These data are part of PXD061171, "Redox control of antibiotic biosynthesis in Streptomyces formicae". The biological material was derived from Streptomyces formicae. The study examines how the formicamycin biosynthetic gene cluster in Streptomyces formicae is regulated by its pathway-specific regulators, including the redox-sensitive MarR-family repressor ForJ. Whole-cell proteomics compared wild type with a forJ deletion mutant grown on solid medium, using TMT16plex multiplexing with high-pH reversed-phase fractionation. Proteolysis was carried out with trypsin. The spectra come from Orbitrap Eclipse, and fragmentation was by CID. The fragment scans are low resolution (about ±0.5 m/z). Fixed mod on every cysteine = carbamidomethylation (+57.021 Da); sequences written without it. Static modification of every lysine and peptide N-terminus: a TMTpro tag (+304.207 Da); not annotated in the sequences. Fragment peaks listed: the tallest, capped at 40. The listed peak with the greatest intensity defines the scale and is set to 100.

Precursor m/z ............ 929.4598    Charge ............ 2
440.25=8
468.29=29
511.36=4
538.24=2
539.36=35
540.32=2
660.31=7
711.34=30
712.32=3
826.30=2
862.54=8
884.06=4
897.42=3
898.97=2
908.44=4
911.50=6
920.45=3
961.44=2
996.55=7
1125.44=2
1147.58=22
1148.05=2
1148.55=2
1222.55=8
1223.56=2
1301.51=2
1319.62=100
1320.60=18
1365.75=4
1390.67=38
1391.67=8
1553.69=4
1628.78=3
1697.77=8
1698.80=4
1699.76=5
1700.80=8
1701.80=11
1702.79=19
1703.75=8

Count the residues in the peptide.
14 residues long.

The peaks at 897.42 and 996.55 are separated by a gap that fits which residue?
The spacing of 99.13 matches valine (V), whose residue mass is 99.07.

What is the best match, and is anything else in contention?
YAPPEVADAFCASR
ID confidence: high, 99%
Next best: none found

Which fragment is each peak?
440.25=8 ?
468.29=29 b1
511.36=4 a2
538.24=2 ?
539.36=35 b2
540.32=2 b2 M+1
660.31=7 y12 2+
711.34=30 y6
712.32=3 y6 M+1
826.30=2 y7
862.54=8 b5
884.06=4 ?
897.42=3 y8
898.97=2 ?
908.44=4 ?
911.50=6 ?
920.45=3 prec-H2O 2+
961.44=2 b6
996.55=7 y9
1125.44=2 y10
1147.58=22 b8
1148.05=2 ?
1148.55=2 ?
1222.55=8 y11
1223.56=2 y11 M+1
1301.51=2 ?
1319.62=100 y12
1320.60=18 y12 M+1
1365.75=4 b10
1390.67=38 y13
1391.67=8 y13 M+1
1553.69=4 ?
1628.78=3 ?
1697.77=8 ?
1698.80=4 ?
1699.76=5 ?
1700.80=8 ?
1701.80=11 ?
1702.79=19 ?
1703.75=8 ?

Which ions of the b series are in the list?
b1, b2, b5, b6, b8 and b10.

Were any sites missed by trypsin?
No.

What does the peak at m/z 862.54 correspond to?
m/z 862.54 is identified as b5, representing the first 5 residues (YAPPE), charge 1+.

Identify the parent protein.
Acyl-CoA dehydrogenase (KY5_6350c, A0A291QII2), residues 502 to 515.